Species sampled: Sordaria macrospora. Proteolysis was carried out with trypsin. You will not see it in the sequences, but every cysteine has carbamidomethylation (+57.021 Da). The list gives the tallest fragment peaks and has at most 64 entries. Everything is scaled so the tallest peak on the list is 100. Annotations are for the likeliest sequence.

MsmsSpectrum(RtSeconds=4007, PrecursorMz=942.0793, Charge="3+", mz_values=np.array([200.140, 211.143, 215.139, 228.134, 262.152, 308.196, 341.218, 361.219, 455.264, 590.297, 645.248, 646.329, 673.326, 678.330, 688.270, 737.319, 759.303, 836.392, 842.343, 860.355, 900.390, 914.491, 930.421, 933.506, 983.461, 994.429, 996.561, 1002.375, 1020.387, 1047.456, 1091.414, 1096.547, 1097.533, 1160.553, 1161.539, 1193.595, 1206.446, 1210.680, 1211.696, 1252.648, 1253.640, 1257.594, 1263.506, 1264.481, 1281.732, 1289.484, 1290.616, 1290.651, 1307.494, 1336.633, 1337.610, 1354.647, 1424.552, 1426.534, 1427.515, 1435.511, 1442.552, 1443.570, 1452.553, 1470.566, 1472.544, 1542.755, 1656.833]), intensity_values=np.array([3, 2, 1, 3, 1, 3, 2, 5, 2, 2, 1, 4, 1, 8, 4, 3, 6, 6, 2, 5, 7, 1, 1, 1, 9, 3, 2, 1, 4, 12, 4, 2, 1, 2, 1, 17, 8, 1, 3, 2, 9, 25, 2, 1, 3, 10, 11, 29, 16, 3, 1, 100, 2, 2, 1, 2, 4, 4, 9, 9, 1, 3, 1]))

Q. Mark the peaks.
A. 1354.647 -> y11 | 1290.651 -> y11-64 | 1257.594 -> y10 | 1193.595 -> y10-64 | 1307.494 -> b12 | 1047.456 -> y8 | 1289.484 -> b12-18 | 1470.566 -> b13 | 983.461 -> y8-64 | 1452.553 -> b13-18 | 1206.446 -> b11 | 900.390 -> y7 | 759.303 -> b7 | 836.392 -> y7-64 | 860.355 -> b8 | 361.219 -> y3 | 1020.387 -> b9 | 688.270 -> b6 | 1091.414 -> b10 | 308.196 -> int(PPI) | 737.319 -> y6 | 1336.633 -> y11-18 | 1160.553 -> y9 | 1096.547 -> y9-64 | 211.143 -> int(PI) | 455.264 -> int(PPIF) | 842.343 -> b8-18 | 590.297 -> y5 | 673.326 -> y6-64 | 1337.610 -> y11-17 | 1002.375 -> b9-18 | 262.152 -> y2 | 645.248 -> b12-18^2

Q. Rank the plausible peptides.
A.
#1 DSNSFHATCADTYPPIFYM(ox)NDVSR - probable, 90%

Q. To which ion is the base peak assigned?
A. It is y11 at m/z 1354.647: the last 11 residues (PPIFYMNDVSR), charge 1+.

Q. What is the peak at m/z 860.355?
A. m/z 860.355 is identified as b8, representing the first 8 residues (DSNSFHAT), charge 1+.

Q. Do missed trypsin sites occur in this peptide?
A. No.